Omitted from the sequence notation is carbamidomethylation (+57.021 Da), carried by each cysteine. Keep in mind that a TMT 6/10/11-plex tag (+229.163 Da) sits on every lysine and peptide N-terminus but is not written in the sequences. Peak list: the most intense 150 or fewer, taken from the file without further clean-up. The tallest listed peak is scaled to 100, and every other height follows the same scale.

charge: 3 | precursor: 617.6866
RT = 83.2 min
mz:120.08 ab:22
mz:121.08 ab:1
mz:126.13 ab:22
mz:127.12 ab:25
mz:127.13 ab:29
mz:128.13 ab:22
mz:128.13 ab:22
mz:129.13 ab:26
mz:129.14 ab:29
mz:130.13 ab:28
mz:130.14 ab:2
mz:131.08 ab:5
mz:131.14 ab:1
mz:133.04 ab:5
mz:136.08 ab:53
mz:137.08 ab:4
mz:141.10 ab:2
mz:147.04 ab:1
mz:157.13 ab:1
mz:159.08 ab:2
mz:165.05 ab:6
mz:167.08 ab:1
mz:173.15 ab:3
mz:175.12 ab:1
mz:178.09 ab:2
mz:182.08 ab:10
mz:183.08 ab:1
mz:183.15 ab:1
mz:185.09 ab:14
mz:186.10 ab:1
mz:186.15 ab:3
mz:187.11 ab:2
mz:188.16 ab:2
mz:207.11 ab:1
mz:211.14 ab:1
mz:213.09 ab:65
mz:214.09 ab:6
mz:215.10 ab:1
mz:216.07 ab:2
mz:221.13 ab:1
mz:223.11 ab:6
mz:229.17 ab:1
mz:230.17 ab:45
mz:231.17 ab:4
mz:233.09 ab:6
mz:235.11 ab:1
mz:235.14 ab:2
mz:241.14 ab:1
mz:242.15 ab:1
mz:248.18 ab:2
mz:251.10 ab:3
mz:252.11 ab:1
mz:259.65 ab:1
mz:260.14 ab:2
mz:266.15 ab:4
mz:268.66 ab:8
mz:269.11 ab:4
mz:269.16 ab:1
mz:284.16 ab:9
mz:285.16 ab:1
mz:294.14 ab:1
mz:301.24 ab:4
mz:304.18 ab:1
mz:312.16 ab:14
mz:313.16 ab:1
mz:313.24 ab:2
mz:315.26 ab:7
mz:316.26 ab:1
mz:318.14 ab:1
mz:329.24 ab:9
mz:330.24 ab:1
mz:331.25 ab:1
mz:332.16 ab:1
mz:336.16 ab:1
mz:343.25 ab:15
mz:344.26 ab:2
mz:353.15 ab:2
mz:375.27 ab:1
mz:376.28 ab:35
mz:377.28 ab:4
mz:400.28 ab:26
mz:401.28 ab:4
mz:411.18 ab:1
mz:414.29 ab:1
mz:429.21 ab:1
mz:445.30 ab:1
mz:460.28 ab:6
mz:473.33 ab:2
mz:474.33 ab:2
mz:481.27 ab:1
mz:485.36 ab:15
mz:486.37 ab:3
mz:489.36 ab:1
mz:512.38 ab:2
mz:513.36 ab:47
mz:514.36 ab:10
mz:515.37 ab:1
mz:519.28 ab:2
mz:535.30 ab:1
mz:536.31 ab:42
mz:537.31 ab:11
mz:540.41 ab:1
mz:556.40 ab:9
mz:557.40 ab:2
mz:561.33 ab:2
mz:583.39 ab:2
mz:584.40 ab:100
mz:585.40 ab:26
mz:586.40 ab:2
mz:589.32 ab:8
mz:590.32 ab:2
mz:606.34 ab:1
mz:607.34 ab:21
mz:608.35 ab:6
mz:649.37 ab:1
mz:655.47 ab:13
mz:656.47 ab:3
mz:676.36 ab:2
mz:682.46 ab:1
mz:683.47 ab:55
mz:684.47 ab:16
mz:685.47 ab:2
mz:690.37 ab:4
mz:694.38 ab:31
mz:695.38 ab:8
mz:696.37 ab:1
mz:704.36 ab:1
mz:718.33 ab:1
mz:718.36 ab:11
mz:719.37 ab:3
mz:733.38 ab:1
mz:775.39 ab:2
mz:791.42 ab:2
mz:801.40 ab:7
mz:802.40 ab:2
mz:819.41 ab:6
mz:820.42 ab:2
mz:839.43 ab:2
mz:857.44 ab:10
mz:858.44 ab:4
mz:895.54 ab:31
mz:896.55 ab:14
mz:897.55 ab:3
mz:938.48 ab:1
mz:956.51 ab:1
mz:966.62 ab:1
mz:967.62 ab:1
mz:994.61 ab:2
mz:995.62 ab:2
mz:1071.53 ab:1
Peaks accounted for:
126.13: reporter
127.12: reporter
127.13: reporter
128.13: reporter
128.13: reporter
129.13: reporter
129.14: reporter
130.13: reporter
130.14: reporter
131.08: int SA-CO
131.14: reporter
133.04: imm. C(cam)
136.08: imm. Y
137.08: imm. Y isotope
159.08: int SA
185.09: int PD-CO
186.10: int PD-CO isotope
187.11: int DV-CO
213.09: int PD
214.09: int PD isotope
215.10: int DV
223.11: int YS-CO
230.17: tag ion
231.17: tag ion isotope
233.09: int YS-H2O
242.15: int GIA
251.10: int YS
252.11: int YS isotope
260.14: y2-NH3²⁺
268.66: y2²⁺
269.16: y2²⁺ isotope
304.18: y3²⁺
312.16: int VPD
313.16: int VPD isotope
315.26: a1
316.26: a1 isotope
343.25: b1
344.26: b1 isotope
376.28: y1
377.28: y1 isotope
400.28: b2
401.28: b2 isotope
485.36: a3
486.37: a3 isotope
513.36: b3
514.36: b3 isotope
515.37: b3 2nd isotope
519.28: y2-NH3
536.31: y2
537.31: y2 isotope
556.40: a4
557.40: a4 isotope
584.40: b4
585.40: b4 isotope
586.40: b4 2nd isotope
607.34: y3
608.35: y3 isotope
655.47: a5
656.47: a5 isotope
676.36: y4-H2O
683.47: b5
684.47: b5 isotope
685.47: b5 2nd isotope
694.38: y4
695.38: y4 isotope
696.37: y4 2nd isotope
839.43: y5-H2O
857.44: y5
858.44: y5 isotope
895.54: b7
896.55: b7 isotope
897.55: b7 2nd isotope
956.51: y6
966.62: a8
967.62: a8 isotope
994.61: b8
995.62: b8 isotope
1071.53: y7
Rank 1: IGIAVPDVYSACK
How sure: very strong, 99%
PTMs: only the fixed ones; Molecular formula: C78[13C]8H141N17[15N]2O23S; Protein's organism: Mus musculus; Neutral mass: 1850.038 Da

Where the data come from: Material from Mus musculus was analysed. Sample details: material: liver. The proteins were cleaved with trypsin. Data were collected on Q Exactive HF.